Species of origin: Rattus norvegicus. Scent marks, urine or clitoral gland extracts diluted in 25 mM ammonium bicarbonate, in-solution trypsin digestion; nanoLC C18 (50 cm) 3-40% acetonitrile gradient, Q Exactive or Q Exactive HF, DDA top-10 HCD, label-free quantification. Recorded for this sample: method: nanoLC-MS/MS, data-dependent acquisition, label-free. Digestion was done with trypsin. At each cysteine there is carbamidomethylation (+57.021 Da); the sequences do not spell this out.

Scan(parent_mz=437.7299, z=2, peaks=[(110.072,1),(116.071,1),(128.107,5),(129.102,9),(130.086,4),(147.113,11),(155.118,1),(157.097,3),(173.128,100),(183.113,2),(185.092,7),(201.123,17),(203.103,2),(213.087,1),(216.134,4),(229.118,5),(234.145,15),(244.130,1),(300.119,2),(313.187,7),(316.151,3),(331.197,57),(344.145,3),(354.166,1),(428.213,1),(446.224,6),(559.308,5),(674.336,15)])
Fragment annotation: y(1)-H2O at 129.102, y(1)-NH3 at 130.086, y(1) at 147.113, internal PS-CO at 157.097, a(2) at 173.128, b(2)-H2O at 183.113, internal PS at 185.092, b(2) at 201.123, internal DP at 213.087, y(2)-H2O at 216.134, internal LD at 229.118, y(2) at 234.145, internal DPS at 300.119, y(3)-H2O at 313.187, b(3) at 316.151, y(3) at 331.197, internal DLD at 344.145, y(4)-H2O at 428.213, y(4) at 446.224, y(5) at 559.308, y(6) at 674.336
Interpretation: SLDLDPSK
Confidence: 0.99
Mods: none | Molecular formula: C37H63N9O15 | Intensity explained: 95% | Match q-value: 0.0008 | From protein: 3-ketoacyl-CoA thiolase, mitochondrial (Acaa2, P13437) | Position in protein: 333-340 | Organism: Rattus norvegicus | Measured neutral mass: 873.445 Da